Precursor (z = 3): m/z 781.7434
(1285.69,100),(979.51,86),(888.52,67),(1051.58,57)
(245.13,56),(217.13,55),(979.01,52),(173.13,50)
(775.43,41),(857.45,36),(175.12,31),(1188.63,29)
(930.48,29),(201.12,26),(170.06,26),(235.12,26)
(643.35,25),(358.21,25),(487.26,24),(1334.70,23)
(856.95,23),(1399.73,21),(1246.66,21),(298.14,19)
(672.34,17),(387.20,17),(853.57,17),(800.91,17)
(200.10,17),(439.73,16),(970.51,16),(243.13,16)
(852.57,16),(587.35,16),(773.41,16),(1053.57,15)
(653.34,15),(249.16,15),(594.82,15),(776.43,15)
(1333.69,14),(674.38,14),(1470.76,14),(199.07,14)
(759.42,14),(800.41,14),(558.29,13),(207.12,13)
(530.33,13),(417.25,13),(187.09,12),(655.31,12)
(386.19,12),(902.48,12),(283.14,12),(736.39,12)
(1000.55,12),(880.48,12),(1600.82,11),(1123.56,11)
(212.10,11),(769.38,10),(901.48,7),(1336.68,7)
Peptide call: SLWPFLEANPHYLTSGILER
Conf.: confident
Elemental formula: C110H163N27O30
Backbone bonds with an ion: 17 of 19
Stretches of unproven order: S1-L2, L18-E19
Peak assignments:
mz,ion
1285.69,y11
979.51,y17 2+ M+1
888.52,y8
1051.58,y9
245.13,internal-PF
217.13,internal-PF-CO
979.01,y17 2+
173.13,a2
775.43,y7
857.45,y15 2+ M+1
175.12,y1
1188.63,y10
930.48,y16 2+
201.12,b2
235.12,internal-PH
643.35,y11 2+
358.21,internal-PFL
487.26,internal-PFLE
856.95,y15 2+
1399.73,y12
387.20,b3
800.91,y14 2+ M+1
970.51,y17-NH3 2+
243.13,internal-LE
587.35,y5
594.82,y10 2+
674.38,y6
1470.76,y13
800.41,y14 2+
558.29,internal-PFLEA
207.12,internal-PH-CO
530.33,y4
417.25,y3
212.10,internal-NP

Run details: Digested with trypsin. Acquisition was done on Q Exactive.